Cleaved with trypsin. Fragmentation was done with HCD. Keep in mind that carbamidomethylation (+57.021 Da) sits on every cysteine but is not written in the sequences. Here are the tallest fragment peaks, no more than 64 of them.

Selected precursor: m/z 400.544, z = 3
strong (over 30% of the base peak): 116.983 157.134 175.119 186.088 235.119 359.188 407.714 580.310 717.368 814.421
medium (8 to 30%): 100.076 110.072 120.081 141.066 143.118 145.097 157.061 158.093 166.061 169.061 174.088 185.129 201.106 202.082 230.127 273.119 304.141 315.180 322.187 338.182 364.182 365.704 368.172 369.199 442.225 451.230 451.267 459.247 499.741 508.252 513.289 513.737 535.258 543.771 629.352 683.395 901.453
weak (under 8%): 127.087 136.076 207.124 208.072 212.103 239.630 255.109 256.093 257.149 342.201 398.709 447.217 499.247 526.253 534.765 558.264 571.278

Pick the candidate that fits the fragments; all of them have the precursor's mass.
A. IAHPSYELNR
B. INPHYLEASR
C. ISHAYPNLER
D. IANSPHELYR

IANSPHELYR, candidate D.

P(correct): 99%
Peak identities: 175.12 is y1 | 338.18 is y2 | 451.27 is y3 | 580.31 is y4 | 717.37 is y5 | 359.19 is y5^2+ | 814.42 is y6 | 407.71 is y6^2+ | 901.45 is y7 | 451.23 is y7^2+ | 508.25 is y8^2+ | 543.77 is y9^2+ | 185.13 is b2 | 158.09 is y1-17 | 398.71 is y6-18^2+ | 442.23 is y7-18^2+ | 499.25 is y8-18^2+ | 499.74 is y8-17^2+ | 534.77 is y9-18^2+ | 535.26 is y9-17^2+ | 157.13 is a2 | 174.09 is internal NS-28 | 186.09 is internal AN | 202.08 is internal NS | 207.12 is internal PH-28 | 235.12 is internal PH | 255.11 is internal ANS-18 | 273.12 is internal ANS | 110.07 is immonium H | 136.08 is immonium Y